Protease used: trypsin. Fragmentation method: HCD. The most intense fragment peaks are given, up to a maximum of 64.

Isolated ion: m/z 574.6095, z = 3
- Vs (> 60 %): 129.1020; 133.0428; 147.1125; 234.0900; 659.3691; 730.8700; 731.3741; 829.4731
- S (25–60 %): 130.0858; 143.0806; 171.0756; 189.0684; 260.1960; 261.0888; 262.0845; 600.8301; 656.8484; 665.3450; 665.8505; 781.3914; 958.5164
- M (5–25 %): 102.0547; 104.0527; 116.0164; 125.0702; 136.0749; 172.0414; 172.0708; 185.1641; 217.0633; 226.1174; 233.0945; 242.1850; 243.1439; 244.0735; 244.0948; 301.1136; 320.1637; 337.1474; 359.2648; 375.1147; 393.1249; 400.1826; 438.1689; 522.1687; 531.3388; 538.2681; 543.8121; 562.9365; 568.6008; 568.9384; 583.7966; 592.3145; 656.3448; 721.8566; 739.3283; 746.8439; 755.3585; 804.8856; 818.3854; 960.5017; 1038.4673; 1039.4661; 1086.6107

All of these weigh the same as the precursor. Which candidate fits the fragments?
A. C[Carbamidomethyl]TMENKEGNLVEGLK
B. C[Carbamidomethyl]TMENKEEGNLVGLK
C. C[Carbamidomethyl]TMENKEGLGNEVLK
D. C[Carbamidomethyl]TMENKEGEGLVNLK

C. Compare the matched b and y ions: 13 for A, 13 for B, 15 for C and 13 for D.

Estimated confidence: near certain, 99%
Annotation: 234.09 a2, 133.04 a1, 659.37 y6, 129.10 y1-H2O, 829.47 y8, 731.37 y13^2+ isotope, 730.87 y13^2+, 147.11 y1, 260.20 y2, 958.52 y9, 262.08 b2, 600.83 y11^2+, 130.09 y1-NH3, 781.39 y14^2+, 665.85 y12^2+ isotope, 656.85 y12-H2O^2+ isotope, 261.09 internal ME, 665.35 y12^2+, 656.34 y12-H2O^2+, 244.07 b2-H2O, 543.81 y10^2+, 568.94 precursor-NH3^3+, 375.11 b3-H2O, 301.11 internal GNE, 102.05 imm(E), 592.31 y11-NH3^2+, 104.05 imm(M), 359.26 y3, 393.12 b3, 172.07 internal GN, 233.09 internal TM, 568.60 precursor-H2O^3+, 243.14 internal NK, 1086.61 y10, 522.17 b4, 242.19 y2-H2O, 400.18 internal GNEV, 438.17 b7-H2O^2+